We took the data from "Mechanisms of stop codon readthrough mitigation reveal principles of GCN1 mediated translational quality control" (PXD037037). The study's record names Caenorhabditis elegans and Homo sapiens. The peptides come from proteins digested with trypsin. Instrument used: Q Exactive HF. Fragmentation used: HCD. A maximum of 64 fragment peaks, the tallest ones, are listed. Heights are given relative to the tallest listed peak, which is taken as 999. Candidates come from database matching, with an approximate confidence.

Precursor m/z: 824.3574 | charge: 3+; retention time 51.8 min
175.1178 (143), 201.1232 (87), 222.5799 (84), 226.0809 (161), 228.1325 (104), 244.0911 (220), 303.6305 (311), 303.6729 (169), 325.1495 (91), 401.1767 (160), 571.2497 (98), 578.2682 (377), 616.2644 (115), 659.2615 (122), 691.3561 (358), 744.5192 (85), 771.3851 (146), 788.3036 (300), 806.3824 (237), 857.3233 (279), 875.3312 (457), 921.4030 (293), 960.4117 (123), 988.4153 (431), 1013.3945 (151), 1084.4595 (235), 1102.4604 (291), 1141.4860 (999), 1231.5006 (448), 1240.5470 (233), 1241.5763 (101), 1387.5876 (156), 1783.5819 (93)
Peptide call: REDEEESLNEVGYDDIGGC(+57.02)R(+0.98)K
Confidence: 80%
Ions assigned: 201.1232 internal SL, 226.0809 internal NE-18, 228.1325 internal LN, 244.0911 internal NE, 401.1767 b3, 571.2497 y10^2, 578.2682 y5, 659.2615 b5, 691.3561 y6, 788.3036 b6, 806.3824 y7, 857.3233 b7-18, 875.3312 b7, 921.4030 y8, 988.4153 b8, 1084.4595 y9, 1102.4604 b9, 1141.4860 y10, 1231.5006 b10, 1240.5470 y11, 1387.5876 b12